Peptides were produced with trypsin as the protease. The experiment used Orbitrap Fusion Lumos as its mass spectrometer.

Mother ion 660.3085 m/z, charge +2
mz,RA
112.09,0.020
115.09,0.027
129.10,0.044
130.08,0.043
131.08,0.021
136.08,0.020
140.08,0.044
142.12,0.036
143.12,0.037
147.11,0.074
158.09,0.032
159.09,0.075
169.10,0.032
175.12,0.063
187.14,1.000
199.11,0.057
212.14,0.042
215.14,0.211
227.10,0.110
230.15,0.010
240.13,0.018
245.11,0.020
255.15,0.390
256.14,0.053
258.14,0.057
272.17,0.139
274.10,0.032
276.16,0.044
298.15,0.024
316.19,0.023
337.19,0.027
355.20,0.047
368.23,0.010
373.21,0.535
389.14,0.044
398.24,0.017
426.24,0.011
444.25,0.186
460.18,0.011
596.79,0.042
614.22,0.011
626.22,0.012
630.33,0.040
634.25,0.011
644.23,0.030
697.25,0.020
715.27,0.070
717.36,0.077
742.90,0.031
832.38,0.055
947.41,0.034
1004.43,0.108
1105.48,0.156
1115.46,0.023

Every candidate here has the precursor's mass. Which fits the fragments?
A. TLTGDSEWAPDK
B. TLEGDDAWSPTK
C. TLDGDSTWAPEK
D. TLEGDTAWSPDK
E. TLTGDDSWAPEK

E, TLTGDDSWAPEK. The b and y ions that match come to 8 for A, 3 for B, 8 for C, 3 for D and 12 for E.

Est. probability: 99%
Fragment annotation: 187.14 (a2), 373.21 (b4), 215.14 (b2), 444.25 (y4), 1105.48 (y10), 227.10 (internal PE), 1004.43 (y9), 717.36 (y6), 147.11 (y1), 258.14 (y2-H2O), 199.11 (internal PE-CO), 832.38 (y7), 355.20 (b4-H2O), 276.16 (y2), 129.10 (y1-H2O), 630.33 (y5), 947.41 (b9), 274.10 (internal TGD), 316.19 (b3), 426.24 (y4-H2O)